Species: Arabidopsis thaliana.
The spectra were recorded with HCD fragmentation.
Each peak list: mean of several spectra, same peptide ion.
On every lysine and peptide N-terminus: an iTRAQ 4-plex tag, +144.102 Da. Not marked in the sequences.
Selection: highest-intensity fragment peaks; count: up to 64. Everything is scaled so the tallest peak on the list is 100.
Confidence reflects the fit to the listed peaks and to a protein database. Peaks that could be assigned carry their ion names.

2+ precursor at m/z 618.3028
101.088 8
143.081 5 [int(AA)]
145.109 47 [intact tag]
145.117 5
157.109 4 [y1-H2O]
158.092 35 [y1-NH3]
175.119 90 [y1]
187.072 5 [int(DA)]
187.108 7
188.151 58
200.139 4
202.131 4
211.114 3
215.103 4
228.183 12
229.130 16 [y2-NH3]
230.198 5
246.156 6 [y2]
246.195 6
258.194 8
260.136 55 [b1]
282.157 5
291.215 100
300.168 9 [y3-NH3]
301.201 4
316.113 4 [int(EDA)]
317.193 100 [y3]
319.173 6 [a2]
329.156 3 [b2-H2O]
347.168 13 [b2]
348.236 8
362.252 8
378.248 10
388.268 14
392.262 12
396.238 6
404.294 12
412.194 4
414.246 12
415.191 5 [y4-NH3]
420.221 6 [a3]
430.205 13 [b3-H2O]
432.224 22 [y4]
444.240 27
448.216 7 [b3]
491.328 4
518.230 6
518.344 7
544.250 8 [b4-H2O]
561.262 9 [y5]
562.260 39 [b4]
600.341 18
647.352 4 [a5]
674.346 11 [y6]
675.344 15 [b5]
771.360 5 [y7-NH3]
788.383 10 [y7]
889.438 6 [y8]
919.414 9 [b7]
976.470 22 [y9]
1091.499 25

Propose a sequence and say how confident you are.
DSTNLEDAAR
Match confidence: very strong, 99%